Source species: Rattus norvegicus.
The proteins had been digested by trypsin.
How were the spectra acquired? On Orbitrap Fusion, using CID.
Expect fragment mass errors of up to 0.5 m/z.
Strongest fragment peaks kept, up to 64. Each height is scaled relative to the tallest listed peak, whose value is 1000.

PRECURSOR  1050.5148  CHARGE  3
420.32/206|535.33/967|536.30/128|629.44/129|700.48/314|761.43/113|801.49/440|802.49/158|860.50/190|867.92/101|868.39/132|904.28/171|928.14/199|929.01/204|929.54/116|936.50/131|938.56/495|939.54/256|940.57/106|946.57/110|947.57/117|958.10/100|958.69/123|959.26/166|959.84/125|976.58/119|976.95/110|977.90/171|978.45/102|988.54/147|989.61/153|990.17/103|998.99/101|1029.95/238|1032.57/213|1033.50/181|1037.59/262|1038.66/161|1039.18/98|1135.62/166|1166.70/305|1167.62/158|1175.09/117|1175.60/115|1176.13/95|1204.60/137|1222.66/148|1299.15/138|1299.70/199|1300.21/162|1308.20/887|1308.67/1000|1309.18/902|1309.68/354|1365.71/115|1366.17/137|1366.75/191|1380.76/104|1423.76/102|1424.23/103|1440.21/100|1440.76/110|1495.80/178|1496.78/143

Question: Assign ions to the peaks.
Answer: {"535.33": "b2", "1308.20": "y22²⁺", "938.56": "y8", "801.49": "y7", "700.48": "y6", "1166.70": "y10", "1037.59": "y9", "939.54": "y8+i", "420.32": "b1", "1366.75": "b21-H2O²⁺", "860.50": "b5", "1495.80": "y13", "1135.62": "b7", "1038.66": "y9+i", "802.49": "y7+i", "1167.62": "y10+i", "1222.66": "b8", "988.54": "b6", "1496.78": "y13+i", "1204.60": "b8-H2O", "629.44": "y5", "536.30": "b2+i", "1175.09": "b17²⁺", "1365.71": "y23²⁺", "761.43": "b4", "1380.76": "y12"}

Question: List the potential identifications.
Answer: [+304.2054]-DDPEVQFSWFVDDVEVHTAQTQPR
Chance of being right: 99%
Other candidates: nothing close

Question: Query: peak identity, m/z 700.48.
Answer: m/z 700.48 corresponds to y6, i.e. the last 6 residues (AQTQPR), charge 1+.

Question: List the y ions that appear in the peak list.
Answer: y5, y6, y7, y8, y9, y10, y12, y13, y22 and y23.